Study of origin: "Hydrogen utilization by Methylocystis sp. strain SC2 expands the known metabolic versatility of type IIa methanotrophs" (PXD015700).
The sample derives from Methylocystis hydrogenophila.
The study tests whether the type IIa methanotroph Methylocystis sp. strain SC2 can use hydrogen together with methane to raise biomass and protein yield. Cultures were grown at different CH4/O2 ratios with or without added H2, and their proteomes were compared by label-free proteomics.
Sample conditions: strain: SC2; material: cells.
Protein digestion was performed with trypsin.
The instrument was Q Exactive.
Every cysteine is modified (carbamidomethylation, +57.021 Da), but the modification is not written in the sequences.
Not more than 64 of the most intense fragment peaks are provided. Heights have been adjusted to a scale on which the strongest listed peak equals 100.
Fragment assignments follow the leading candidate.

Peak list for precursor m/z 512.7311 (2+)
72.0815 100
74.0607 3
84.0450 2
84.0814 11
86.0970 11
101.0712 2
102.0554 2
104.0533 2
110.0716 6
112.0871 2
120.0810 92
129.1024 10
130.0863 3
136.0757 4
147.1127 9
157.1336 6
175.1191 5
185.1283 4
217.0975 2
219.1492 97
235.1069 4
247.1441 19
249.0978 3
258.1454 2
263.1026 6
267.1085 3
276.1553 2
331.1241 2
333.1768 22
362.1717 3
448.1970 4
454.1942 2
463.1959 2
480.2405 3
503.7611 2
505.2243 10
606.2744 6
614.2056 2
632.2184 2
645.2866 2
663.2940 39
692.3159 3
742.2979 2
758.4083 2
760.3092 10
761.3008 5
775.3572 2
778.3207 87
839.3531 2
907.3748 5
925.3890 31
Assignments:
y1: 147.1127
y2: 276.1553
y3: 333.1768
y5: 505.2243
y6: 606.2744
y7: 663.2940
y8: 778.3207
y9: 925.3890
y9^2+: 463.1959
b2: 247.1441
b3: 362.1717
y1-18: 129.1024
y1-17: 130.0863
y2-18: 258.1454
y7-18: 645.2866
y8-18: 760.3092
y8-17: 761.3008
y9-18: 907.3748
y9-18^2+: 454.1942
a2: 219.1492
FD-28 internal: 235.1069
FD internal: 263.1026
DGTG internal: 331.1241
imm. V: 72.0815
imm. T: 74.0607
imm. E-18: 84.0450
imm. K-17: 84.0814
imm. E: 102.0554
imm. F: 120.0810
Proposed peptide: VFDGTGDGEK, confident, 99%
Calculated monoisotopic mass: 1023.4509 Da; Error: -3.2 ppm; Bonds covered: 8 of 9; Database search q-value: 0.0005; Neutral mass: 1023.448 Da; Residues whose order the peaks leave open: G6-D7